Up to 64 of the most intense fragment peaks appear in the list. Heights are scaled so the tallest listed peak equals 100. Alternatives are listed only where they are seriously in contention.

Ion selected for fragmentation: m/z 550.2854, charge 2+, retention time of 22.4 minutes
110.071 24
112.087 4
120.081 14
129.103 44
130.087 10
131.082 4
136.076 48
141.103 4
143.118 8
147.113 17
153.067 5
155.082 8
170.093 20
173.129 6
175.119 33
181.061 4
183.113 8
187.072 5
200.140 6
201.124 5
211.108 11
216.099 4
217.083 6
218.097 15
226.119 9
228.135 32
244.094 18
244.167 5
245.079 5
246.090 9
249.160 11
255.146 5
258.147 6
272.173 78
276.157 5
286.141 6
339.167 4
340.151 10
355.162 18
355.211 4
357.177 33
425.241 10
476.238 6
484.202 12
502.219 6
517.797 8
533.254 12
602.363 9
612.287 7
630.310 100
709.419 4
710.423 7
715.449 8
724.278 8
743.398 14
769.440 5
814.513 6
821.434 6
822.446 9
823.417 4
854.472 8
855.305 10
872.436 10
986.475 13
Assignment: INELPGAEEK
Assignment confidence: 0.99
Next best: none in contention
Chemical formula: C47H78N12O18
Calculated monoisotopic mass: 1098.5557 Da
Error: +0.5 ppm
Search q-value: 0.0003
Species: Triticum aestivum
Precursor neutral mass: 1098.556 Da
Order not shown by the fragments: A7-E8
Ion assignments:
m/z 147.11: y1
m/z 276.16: y2
m/z 476.24: y4
m/z 533.25: y5
m/z 630.31: y6
m/z 743.40: y7
m/z 872.44: y8
m/z 986.48: y9
m/z 228.14: b2
m/z 357.18: b3
m/z 129.10: y1-H2O
m/z 130.09: y1-NH3
m/z 258.15: y2-H2O
m/z 211.11: b2-NH3
m/z 339.17: b3-H2O
m/z 340.15: b3-NH3
m/z 200.14: a2
m/z 226.12: PGA internal
m/z 355.16: PGAE internal
m/z 484.20: PGAEE internal

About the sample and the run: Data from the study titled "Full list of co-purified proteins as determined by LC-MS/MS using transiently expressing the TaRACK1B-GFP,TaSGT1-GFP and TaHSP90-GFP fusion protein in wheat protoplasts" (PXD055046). The sample originates from Triticum aestivum. Conditions of this sample: material: protoplasts; genotype: transient expression of TaSGT1-GFP; treatment: bait TaSGT1-GFP; time: 16 h after transfection; extract: immunoprecipitation eluate. Protein cleavage by trypsin. Fragmentation mode: HCD.